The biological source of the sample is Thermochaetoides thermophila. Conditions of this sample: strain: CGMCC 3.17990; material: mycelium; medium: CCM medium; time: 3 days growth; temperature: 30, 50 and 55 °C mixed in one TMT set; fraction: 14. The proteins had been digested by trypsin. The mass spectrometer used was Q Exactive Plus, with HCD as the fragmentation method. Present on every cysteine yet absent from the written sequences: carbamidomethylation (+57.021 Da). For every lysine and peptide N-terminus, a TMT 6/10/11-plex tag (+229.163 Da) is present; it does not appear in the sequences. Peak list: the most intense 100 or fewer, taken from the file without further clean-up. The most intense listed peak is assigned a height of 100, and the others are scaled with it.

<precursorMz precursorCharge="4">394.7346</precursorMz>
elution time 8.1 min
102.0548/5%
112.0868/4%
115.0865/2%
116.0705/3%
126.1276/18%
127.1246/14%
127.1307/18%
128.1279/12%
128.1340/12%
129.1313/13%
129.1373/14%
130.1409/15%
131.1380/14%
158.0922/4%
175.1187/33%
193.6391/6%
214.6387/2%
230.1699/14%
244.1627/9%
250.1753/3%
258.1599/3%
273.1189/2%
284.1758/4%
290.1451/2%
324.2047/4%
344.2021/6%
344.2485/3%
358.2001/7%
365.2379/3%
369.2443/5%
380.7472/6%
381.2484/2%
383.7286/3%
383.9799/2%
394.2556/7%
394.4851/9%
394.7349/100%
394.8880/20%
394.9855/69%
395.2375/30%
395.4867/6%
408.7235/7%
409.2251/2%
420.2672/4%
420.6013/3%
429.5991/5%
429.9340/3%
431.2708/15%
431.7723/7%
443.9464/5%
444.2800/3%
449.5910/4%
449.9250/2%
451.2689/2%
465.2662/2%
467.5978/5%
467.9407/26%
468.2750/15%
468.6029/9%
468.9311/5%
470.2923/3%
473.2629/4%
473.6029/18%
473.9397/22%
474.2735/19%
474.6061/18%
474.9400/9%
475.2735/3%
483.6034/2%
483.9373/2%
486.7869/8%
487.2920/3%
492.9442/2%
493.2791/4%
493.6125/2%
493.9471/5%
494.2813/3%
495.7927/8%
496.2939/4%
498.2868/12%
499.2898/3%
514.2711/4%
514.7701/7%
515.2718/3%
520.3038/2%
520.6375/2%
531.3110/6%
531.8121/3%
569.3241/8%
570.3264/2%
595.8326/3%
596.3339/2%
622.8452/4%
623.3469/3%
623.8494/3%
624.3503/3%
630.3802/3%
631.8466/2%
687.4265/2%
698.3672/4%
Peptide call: REAETLKDR
Estimated confidence: high
Other contenders: none close
Mods: only the fixed ones
Elemental formula: C61[13C]8H120N18[15N]2O21
Bonds covered: 8 of 8
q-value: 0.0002
Organism: Chaetomium thermophilum
Observed mass: 1574.909 Da
Order not shown by the fragments: none
Fragment matches: 102.0548 (imm(E)); 112.0868 (imm(R-NH3)); 126.1276 (reporter); 127.1246 (reporter); 127.1307 (reporter); 128.1279 (reporter); 128.1340 (reporter); 129.1313 (reporter); 129.1373 (reporter); 130.1409 (reporter); 131.1380 (reporter); 158.0922 (y1-NH3); 175.1187 (y1); 193.6391 (b1++); 230.1699 (cleaved tag); 258.1599 (b2++); 273.1189 (y2-NH3); 290.1451 (y2); 324.2047 (y3++); 358.2001 (b4++); 380.7472 (y4++); 381.2484 (y4++ iso1); 394.7349 (precursor++++); 394.9855 (precursor++++ iso1); 395.2375 (precursor++++ iso2); 395.4867 (precursor++++ iso3); 408.7235 (b5++); 409.2251 (b5++ iso1); 429.5991 (b7+++); 429.9340 (b7+++ iso1); 431.2708 (y5++); 431.7723 (y5++ iso1); 465.2662 (b6++); 467.9407 (b8+++); 468.2750 (b8+++ iso1); 486.7869 (y6-H2O++); 487.2920 (y6-H2O++ iso1); 495.7927 (y6++); 496.2939 (y6++ iso1); 498.2868 (b2-NH3); 499.2898 (b2-NH3 iso1); 531.3110 (y7++); 531.8121 (y7++ iso1); 569.3241 (b3-NH3); 570.3264 (b3-NH3 iso1); 595.8326 (y8++); 596.3339 (y8++ iso1); 630.3802 (y3-NH3); 687.4265 (internal-TLKD); 698.3672 (b4-NH3)